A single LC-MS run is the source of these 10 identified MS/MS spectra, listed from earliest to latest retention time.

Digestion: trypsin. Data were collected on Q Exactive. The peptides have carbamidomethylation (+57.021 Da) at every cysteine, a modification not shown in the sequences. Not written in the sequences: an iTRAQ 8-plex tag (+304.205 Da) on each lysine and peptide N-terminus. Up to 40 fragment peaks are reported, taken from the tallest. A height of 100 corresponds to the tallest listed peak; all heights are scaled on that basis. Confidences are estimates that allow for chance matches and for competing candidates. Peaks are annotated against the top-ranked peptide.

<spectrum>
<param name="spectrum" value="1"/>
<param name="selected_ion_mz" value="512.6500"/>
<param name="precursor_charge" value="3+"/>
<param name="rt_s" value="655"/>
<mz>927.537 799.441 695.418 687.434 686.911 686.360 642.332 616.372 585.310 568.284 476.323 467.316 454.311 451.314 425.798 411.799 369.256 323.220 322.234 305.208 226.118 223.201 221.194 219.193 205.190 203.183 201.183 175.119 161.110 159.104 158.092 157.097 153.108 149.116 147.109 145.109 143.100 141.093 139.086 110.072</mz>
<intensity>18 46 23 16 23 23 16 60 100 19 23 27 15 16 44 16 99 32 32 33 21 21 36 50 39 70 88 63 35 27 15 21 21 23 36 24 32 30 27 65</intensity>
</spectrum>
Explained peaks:
158.092,y1-NH3
175.119,y1
369.256,b1 2+
425.798,b2 2+
467.316,b3-H2O 2+
476.323,b3 2+
568.284,y5-NH3
585.310,y5
686.360,y6
799.441,y7
Proposed peptide: KLTPQGQR, 90%
Modified residues: only the fixed ones; Monoisotopic mass: 1534.9405 Da; Bond coverage: 4 of 7

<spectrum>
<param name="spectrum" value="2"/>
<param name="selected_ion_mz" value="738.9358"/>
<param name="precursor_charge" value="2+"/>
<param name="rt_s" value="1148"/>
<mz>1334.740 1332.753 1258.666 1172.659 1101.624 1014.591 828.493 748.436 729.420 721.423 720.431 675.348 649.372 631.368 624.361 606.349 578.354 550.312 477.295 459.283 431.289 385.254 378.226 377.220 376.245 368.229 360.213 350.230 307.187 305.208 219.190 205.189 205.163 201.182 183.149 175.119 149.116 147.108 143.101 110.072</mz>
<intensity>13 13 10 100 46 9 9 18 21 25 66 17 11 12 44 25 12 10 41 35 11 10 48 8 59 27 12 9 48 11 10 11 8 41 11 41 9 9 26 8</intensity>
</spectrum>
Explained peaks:
175.119,y1
368.229,y3-NH3
376.245,b1
385.254,y3
550.312,b3
631.368,b4-H2O
649.372,b4
729.420,y7
828.493,y8
1014.591,y10
1101.624,y11
Proposed peptide: ASSVVVSGTPIR, 99%
Modified residues: only the fixed ones; Monoisotopic mass: 1475.8614 Da; Bond coverage: 7 of 11

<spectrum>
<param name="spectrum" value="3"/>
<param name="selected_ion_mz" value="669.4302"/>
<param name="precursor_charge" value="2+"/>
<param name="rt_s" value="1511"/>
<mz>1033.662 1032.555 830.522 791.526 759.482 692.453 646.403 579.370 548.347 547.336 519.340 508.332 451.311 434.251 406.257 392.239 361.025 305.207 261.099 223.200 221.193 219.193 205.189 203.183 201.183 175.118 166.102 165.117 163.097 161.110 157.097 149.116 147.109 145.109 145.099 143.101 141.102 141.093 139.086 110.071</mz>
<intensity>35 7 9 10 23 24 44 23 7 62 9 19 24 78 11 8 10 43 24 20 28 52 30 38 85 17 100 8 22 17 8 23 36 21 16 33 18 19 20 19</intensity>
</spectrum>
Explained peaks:
305.207,cleaved tag
406.257,a1
434.251,b1
451.311,y1
508.332,y2
519.340,a2
547.336,b2
579.370,y3
646.403,b3
692.453,y4
759.482,b4
791.526,y5
830.522,b5
Proposed peptide: ELVLAGK, 99%
Modified residues: only the fixed ones; Monoisotopic mass: 1336.8540 Da; Bond coverage: 6 of 6

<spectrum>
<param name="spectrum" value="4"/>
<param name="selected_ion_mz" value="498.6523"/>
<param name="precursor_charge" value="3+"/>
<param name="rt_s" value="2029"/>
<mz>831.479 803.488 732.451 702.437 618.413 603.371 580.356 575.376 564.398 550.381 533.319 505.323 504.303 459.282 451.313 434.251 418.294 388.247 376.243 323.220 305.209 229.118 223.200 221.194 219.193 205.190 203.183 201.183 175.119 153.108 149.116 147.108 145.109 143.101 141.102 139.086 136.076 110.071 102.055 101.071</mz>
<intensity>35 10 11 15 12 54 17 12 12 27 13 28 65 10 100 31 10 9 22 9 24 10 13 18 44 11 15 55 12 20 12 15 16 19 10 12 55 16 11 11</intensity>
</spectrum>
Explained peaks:
101.071,immonium Q
102.055,immonium E
305.209,cleaved tag
376.243,b1
388.247,y4-NH3 2+
451.313,y1
504.303,b2
550.381,y2
575.376,a3
603.371,b3
702.437,b4
803.488,a5
831.479,b5
Proposed peptide: AQVVELVK, 99%
Modified residues: only the fixed ones; Monoisotopic mass: 1492.9438 Da; Bond coverage: 7 of 7

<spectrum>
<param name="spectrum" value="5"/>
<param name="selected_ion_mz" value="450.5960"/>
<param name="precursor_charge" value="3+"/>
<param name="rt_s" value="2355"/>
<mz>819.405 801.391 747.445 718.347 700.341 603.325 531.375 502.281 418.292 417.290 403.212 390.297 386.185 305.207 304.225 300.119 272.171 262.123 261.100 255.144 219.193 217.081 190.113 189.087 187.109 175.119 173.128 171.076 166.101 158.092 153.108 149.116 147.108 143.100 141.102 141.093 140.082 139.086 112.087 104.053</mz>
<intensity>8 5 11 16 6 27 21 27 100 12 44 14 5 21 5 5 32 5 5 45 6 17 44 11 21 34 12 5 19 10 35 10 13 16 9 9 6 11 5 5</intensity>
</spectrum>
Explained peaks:
104.053,immonium M
112.087,immonium R-NH3
158.092,y1-NH3
175.119,y1
189.087,internal SE-CO
217.081,internal SE
255.144,y2-NH3
272.171,y2
386.185,y3-NH3
390.297,a1
403.212,y3
418.292,b1
502.281,y4
531.375,b2
603.325,y5
747.445,b4
801.391,y7-H2O
819.405,y7
Proposed peptide: LLSETVMPR, 99%
Modified residues: only the fixed ones; Monoisotopic mass: 1348.7691 Da; Bond coverage: 7 of 8

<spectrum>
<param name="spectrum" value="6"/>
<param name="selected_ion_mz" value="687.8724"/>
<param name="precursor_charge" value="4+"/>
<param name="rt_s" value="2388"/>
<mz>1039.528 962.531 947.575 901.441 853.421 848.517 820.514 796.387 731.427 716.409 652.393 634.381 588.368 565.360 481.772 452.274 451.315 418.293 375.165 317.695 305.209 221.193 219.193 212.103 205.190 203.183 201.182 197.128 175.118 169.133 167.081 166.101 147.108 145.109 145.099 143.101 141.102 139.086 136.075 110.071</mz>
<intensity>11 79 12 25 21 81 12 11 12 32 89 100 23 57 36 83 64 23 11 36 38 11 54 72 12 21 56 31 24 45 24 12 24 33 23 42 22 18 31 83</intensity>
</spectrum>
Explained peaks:
110.071,immonium H
136.075,immonium Y
169.133,internal PV-CO
197.128,internal PV
212.103,internal PN
305.209,cleaved tag
375.165,internal PNY
451.315,y1
452.274,b1
481.772,y5 2+
565.360,b2
588.368,y2
634.381,b3-H2O
652.393,b3
731.427,b4-H2O
820.514,a5
848.517,b5
901.441,y12 2+
947.575,b6
962.531,y5
Proposed peptide: FLSPVVPNYDNVHPNYHK, 90%
Modified residues: only the fixed ones; Monoisotopic mass: 2747.4645 Da; Bond coverage: 8 of 17

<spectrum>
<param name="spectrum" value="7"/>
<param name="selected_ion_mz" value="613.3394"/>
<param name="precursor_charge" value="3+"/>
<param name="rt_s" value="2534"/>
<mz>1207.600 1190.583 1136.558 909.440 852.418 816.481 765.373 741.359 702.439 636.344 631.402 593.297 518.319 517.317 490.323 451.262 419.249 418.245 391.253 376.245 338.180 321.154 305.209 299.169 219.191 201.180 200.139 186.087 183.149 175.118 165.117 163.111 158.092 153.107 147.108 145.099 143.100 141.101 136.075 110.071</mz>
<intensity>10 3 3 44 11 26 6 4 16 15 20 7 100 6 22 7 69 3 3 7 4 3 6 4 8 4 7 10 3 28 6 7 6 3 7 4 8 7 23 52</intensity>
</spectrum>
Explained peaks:
158.092,y1-NH3
175.118,y1
299.169,internal AGVA
305.209,cleaved tag
376.245,b1
631.402,b4
702.439,b5
852.418,y8
909.440,y9
1136.558,y12
1190.583,y13-NH3
1207.600,y13
Proposed peptide: AVGVAGVAGEAGPPPER, 90%
Modified residues: only the fixed ones; Monoisotopic mass: 1837.0001 Da; Bond coverage: 6 of 16

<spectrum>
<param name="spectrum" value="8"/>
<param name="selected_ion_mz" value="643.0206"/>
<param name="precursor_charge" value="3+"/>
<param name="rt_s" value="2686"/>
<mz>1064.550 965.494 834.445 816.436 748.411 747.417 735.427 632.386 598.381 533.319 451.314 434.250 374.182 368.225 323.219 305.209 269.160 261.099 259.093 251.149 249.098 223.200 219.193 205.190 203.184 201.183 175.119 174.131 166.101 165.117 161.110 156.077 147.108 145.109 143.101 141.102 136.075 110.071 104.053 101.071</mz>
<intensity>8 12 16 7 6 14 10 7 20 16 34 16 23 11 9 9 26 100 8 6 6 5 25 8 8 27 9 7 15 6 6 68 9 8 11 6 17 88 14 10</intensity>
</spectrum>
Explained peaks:
101.071,immonium Q
104.053,immonium M
110.071,immonium H
305.209,cleaved tag
368.225,y3 2+
434.250,b1
451.314,y1
533.319,b2
598.381,y2
632.386,b3
747.417,b4
816.436,b5-H2O
834.445,b5
1064.550,b7
Proposed peptide: EVVDSMVQHFK, 99%
Modified residues: only the fixed ones; Monoisotopic mass: 1926.0494 Da; Bond coverage: 9 of 10

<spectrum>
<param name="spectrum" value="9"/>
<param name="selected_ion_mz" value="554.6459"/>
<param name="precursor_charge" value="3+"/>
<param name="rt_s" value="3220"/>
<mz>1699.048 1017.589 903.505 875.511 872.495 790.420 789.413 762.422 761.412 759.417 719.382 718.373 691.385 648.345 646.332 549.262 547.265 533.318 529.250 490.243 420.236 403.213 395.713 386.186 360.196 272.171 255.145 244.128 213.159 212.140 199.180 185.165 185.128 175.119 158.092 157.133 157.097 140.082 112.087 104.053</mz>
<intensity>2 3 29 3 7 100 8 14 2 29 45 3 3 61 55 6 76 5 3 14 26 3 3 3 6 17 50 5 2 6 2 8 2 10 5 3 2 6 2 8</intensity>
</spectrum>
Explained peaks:
104.053,immonium M
112.087,immonium R-NH3
157.097,internal VG
157.133,internal AI-CO
158.092,y1-NH3
175.119,y1
185.128,internal AI
185.165,internal LV-CO
213.159,internal LV
244.128,internal VGS
255.145,y2-NH3
272.171,y2
386.186,y3-NH3
403.213,y3
420.236,b1
490.243,y4
529.250,y5-H2O
533.318,b2
547.265,y5
646.332,y6
648.345,b3
691.385,a4
719.382,b4
759.417,y7
762.422,a5
790.420,b5
872.495,y8
875.511,a6
903.505,b6
Proposed peptide: DLDAAILVGSMPR, 99%
Modified residues: only the fixed ones; Monoisotopic mass: 1660.9125 Da; Bond coverage: 12 of 12; Species: Ctenopharyngodon idella

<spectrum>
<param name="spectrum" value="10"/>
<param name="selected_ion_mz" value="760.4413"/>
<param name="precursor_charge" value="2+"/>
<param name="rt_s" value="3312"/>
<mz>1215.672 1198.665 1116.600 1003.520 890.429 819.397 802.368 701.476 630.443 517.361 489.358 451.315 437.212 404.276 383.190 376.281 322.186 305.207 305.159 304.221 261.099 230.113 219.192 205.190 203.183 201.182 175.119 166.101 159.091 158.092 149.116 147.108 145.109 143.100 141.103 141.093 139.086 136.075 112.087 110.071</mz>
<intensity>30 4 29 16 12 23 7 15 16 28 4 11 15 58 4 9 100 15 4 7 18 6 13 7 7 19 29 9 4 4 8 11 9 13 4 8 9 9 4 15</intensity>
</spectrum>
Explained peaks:
112.087,immonium R-NH3
158.092,y1-NH3
175.119,y1
305.159,y2-NH3
322.186,y2
376.281,a1
383.190,internal PLGD
404.276,b1
437.212,y3
517.361,b2
630.443,b3
701.476,b4
802.368,y7-NH3
819.397,y7
890.429,y8
1003.520,y9
1116.600,y10
Proposed peptide: VLLAPLGDDFR, 99%
Modified residues: only the fixed ones; Monoisotopic mass: 1518.8713 Da; Bond coverage: 7 of 10